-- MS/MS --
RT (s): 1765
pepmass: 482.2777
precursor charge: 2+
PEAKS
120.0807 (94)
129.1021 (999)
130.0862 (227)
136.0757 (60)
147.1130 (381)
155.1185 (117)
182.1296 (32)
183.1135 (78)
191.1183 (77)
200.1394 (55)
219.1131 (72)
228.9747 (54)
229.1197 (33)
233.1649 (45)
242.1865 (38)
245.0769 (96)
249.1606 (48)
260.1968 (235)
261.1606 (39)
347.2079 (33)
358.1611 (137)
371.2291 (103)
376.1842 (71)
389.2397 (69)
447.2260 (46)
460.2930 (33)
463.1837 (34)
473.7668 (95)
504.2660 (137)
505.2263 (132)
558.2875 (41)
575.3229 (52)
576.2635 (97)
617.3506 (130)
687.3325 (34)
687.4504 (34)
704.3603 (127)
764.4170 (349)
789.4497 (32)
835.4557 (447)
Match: KAFIDEIK
Posterior probability: 0.99
PTMs: none; Elemental formula: C45H74N10O13; Mass error: -2.9 ppm; Precursor neutral mass: 962.541 Da; Residues the ladder does not order: none
Fragment annotation: 120.08 imm F | 129.10 y1-H2O | 130.09 y1-NH3 | 147.11 y1 | 182.13 b2-H2O | 183.11 b2-NH3 | 191.12 internal-AF-CO | 200.14 b2 | 219.11 internal-AF | 229.12 internal-ID | 233.16 internal-FI-CO | 242.19 y2-H2O | 245.08 internal-DE | 260.20 y2 | 261.16 internal-FI | 347.21 b3 | 358.16 internal-IDE | 371.23 y3-H2O | 376.18 internal-FID | 389.24 y3 | 447.23 internal-AFID | 460.29 b4 | 473.77 precursor-NH3++ | 504.27 y4 | 505.23 internal-FIDE | 558.29 b5-NH3 | 575.32 b5 | 617.35 y5 | 687.33 b6-NH3 | 704.36 b6 | 764.42 y6 | 835.46 y7

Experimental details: Conditions of this sample: organism: Metallosphaera javensis; material: whole cells; treatment: none (host monoculture). Protein cleavage by trypsin. Acquisition: HCD on Orbitrap Exploris 480.